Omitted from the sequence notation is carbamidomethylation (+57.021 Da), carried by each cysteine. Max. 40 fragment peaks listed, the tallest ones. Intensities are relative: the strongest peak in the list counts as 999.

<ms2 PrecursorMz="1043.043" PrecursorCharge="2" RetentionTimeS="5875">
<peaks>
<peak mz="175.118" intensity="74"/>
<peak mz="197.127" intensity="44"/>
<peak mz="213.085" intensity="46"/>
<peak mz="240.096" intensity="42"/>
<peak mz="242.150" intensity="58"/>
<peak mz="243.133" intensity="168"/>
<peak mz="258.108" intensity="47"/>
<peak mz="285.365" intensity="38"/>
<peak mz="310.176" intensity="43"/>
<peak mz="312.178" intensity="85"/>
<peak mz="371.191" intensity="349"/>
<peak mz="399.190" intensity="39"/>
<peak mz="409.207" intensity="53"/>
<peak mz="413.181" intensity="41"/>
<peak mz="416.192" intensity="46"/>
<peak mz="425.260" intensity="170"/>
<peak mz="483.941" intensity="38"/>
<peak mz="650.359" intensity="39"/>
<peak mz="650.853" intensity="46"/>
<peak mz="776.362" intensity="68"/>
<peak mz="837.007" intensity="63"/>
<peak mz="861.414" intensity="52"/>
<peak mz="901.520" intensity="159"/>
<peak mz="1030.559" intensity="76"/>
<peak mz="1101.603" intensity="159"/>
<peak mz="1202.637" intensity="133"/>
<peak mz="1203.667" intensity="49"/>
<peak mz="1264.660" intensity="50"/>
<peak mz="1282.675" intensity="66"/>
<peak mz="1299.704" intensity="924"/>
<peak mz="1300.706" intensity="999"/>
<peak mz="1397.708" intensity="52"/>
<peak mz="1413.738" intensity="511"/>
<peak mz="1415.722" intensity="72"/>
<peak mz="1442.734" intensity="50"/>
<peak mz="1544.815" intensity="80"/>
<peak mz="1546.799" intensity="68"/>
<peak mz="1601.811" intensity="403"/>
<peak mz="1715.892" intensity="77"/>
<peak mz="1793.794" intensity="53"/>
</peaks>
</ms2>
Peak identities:
m/z 175.118: y1
m/z 240.096: int EQ-H2O
m/z 242.150: int QI
m/z 243.133: b2
m/z 258.108: int EQ
m/z 312.178: y2
m/z 371.191: b3
m/z 416.192: int IGMN
m/z 425.260: y3
m/z 650.359: y11++
m/z 901.520: y7
m/z 1030.559: y8
m/z 1101.603: y9
m/z 1202.637: y10
m/z 1282.675: y11-NH3
m/z 1299.704: y11
m/z 1300.706: y11 13C
m/z 1413.738: y12
m/z 1601.811: y14
Shortlist:
1) LEQIGMNPTAETYLVLHR (confidence 99%)
Mods: none | Theoretical neutral mass: 2084.0725 Da | Cleavages seen: 12 of 17 | Observed mass: 2084.071 Da | Order not fixed by the main ion series: L1-E2, G5-M6, T12-V15

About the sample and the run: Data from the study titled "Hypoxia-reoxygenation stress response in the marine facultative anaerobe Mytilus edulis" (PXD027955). The biological material was derived from Mytilus edulis. Recorded for this sample: material: digestive gland mitochondria; extract: phosphoprotein enrichment; treatment: normoxic control. The digestion used trypsin. The mass spectrometer was Q Exactive.